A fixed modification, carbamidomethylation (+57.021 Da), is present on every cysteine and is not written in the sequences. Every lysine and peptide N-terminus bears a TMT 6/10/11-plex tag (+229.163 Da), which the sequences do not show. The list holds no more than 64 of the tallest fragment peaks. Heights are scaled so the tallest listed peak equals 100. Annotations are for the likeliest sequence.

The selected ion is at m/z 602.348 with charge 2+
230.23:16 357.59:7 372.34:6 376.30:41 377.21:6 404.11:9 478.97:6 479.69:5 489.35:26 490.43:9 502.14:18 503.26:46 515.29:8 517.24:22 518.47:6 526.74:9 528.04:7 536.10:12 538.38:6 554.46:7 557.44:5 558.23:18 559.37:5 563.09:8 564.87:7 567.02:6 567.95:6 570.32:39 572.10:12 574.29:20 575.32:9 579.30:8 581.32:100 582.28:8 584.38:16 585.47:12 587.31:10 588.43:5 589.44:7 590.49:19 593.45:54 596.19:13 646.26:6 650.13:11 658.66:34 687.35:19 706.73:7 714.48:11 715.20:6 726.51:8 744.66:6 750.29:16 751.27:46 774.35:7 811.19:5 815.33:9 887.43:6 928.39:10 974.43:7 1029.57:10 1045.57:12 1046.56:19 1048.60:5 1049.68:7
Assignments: 517.24 y(4) | 558.23 b(3) | 559.37 b(3) isotope | 593.45 prec-H2O 2+ | 646.26 y(5) | 687.35 b(4) | 774.35 y(6) | 815.33 b(5) | 887.43 y(7) | 928.39 b(6) | 1029.57 b(7)
Top hit: SLQEQLTR
Assignment confidence: very likely
PTMs: only the fixed ones; Explained intensity: 18%; Bond coverage: 7 of 7; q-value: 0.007; From protein: Myosin-2 heavy chain (PAPYR_185, A0ABQ8UV24); Protein's organism: Paratrimastix pyriformis

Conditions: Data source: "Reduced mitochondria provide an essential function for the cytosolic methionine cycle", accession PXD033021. Source organism: Paratrimastix pyriformis. Recorded for this sample: material: cells; tmt channels: differential centrifugation subcellular fractions (LOPIT). Cleaved with trypsin. Recorded with CID fragmentation (instrument: Orbitrap Fusion). Expect fragment mass errors of up to 0.5 m/z.